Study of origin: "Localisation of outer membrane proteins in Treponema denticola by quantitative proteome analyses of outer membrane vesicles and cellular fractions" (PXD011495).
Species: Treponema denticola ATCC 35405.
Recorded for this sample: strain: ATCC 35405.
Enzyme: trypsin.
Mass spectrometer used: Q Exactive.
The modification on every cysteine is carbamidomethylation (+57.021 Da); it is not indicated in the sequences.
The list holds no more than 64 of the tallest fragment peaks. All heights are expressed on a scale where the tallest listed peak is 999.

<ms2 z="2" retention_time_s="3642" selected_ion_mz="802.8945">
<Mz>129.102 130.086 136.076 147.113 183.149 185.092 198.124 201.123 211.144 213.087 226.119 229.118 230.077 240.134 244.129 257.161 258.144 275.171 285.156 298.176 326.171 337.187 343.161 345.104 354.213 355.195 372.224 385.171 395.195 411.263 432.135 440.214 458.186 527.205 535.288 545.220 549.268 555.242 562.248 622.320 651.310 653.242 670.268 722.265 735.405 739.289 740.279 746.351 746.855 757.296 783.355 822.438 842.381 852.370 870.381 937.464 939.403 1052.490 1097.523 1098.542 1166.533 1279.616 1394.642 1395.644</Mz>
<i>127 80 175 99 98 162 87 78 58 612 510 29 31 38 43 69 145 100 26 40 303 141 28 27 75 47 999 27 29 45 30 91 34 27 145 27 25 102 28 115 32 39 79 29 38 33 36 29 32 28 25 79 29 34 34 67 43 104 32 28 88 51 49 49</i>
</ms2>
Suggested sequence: IPDLNDDSLSYPQK (prob. 99%)
PTMs: none
Neutral mass: 1603.774 Da
Order not fixed by the main ion series: none
Peak annotations: 129.102 is y1-H2O, 130.086 is y1-NH3, 136.076 is immonium Y, 147.113 is y1, 183.149 is a2, 185.092 is internal PD-CO, 198.124 is internal PQ-CO, 201.123 is internal SL, 211.144 is b2, 213.087 is internal PD, 226.119 is internal PQ, 229.118 is internal DL, 230.077 is internal ND, 257.161 is y2-H2O, 258.144 is y2-NH3, 275.171 is y2, 298.176 is a3, 326.171 is b3, 343.161 is internal DLN, 345.104 is internal NDD, 354.213 is y3-H2O, 355.195 is y3-NH3, 372.224 is y3, 432.135 is internal NDDS, 440.214 is internal PDLN, 458.186 is internal DLND, 535.288 is y4, 555.242 is internal PDLND, 622.320 is y5, 670.268 is internal PDLNDD, 735.405 is y6, 746.351 is y13^2, 746.855 is y13^2 iso1, 783.355 is b7, 822.438 is y7, 852.370 is b8-H2O, 870.381 is b8, 937.464 is y8, 1052.490 is y9, 1166.533 is y10, 1279.616 is y11, 1394.642 is y12, 1395.644 is y12 iso1